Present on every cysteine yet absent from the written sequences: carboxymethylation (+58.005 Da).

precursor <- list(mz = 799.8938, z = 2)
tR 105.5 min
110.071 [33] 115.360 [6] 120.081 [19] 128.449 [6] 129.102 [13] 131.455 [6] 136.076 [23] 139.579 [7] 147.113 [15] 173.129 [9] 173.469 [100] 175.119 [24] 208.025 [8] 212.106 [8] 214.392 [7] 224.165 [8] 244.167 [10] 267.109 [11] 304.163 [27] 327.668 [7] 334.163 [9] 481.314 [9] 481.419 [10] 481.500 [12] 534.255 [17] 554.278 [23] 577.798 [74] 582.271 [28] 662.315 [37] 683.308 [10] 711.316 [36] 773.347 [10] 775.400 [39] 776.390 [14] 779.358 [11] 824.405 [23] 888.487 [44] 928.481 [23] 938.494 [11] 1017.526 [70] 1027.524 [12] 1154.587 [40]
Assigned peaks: 175.119 (y1) | 304.163 (y2) | 534.255 (y4) | 662.315 (y5) | 775.400 (y6) | 888.487 (y7) | 1017.526 (y8) | 1154.587 (y9) | 577.798 (y9^2) | 582.271 (b5) | 711.316 (b6) | 824.405 (b7) | 554.278 (a5) | 267.109 (HE internal) | 110.071 (immonium H) | 136.076 (immonium Y)
Ranking:
  [Gln->pyro-Glu]-QGYIHELIQTEER	99%
PTMs: cyclisation to pyroglutamate on the N-terminus
Calculated monoisotopic mass: 1597.7736 Da
Precursor error: -0.4 ppm
Matched intensity: 60%
Cleavages seen: 8 of 12
Protein: Intersectin-2 (ITSN2, Q9NZM3)
Protein positions: 1211-1223
Organism: Homo sapiens
Precursor neutral mass: 1597.773 Da
Residues whose order the peaks leave open: Q1-I4, T10-E11

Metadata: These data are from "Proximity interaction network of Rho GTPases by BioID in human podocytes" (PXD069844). Species sampled: Homo sapiens. Recorded for this sample: material: immortalized podocytes, streptavidin pulldown; treatment: BioID bait Rac1; genotype: nucleotide-free mutant. The enzyme used for digestion was trypsin. Tandem mass spectra were obtained on Orbitrap Fusion.